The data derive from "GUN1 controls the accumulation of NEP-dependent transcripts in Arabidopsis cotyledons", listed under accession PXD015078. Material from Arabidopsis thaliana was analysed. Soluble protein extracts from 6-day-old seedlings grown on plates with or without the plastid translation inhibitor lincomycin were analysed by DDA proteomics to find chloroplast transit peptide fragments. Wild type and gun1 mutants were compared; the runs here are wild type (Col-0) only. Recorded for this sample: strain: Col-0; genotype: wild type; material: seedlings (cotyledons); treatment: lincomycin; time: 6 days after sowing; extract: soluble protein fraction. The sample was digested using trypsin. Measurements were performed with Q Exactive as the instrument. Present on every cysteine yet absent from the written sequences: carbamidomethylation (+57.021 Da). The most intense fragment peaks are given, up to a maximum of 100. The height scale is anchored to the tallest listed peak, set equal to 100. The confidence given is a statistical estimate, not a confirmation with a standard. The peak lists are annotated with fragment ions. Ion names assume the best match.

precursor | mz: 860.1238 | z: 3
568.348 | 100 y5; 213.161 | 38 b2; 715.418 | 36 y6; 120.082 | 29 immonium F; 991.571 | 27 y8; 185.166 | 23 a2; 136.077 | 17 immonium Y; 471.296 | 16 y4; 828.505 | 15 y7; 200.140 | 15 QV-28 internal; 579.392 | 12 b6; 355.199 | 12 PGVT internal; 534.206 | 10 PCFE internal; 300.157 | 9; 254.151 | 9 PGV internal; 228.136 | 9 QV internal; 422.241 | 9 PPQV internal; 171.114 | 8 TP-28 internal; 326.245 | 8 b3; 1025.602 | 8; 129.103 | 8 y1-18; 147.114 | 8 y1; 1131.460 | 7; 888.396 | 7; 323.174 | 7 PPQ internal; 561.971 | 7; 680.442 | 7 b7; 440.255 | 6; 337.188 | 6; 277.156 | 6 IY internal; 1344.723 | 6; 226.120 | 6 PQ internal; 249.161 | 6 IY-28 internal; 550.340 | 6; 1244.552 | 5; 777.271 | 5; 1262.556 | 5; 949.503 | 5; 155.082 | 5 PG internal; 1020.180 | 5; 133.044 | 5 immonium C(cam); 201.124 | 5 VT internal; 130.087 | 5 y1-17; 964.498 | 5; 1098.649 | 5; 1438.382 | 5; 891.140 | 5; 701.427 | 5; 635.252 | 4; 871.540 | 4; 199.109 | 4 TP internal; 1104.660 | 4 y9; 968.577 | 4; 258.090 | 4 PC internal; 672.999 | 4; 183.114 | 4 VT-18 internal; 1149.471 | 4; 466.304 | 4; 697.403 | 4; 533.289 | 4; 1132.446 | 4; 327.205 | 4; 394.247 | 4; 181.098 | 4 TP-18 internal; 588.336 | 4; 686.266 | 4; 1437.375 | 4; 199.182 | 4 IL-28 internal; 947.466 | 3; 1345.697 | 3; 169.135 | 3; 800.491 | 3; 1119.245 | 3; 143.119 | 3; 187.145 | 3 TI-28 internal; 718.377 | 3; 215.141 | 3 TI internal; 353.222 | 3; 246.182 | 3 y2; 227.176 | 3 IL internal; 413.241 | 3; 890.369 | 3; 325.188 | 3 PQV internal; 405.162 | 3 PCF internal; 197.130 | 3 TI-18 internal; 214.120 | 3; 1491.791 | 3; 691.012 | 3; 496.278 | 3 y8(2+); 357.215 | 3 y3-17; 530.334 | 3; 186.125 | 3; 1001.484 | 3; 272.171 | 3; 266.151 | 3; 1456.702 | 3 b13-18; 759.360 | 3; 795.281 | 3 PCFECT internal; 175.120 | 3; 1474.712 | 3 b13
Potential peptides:
1) VILPGVTPCFECTIYLFPPQVK, confident
Modified residues: only the fixed ones
Theoretical neutral mass: 2577.3375 Da
Error: +4.7 ppm
Share of listed intensity explained: 70%
Bond coverage: 12 of 21
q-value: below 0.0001
Neutral mass: 2577.350 Da
Order not shown by the fragments: V1-I2, P4-V6, P8-T13, P19-Q20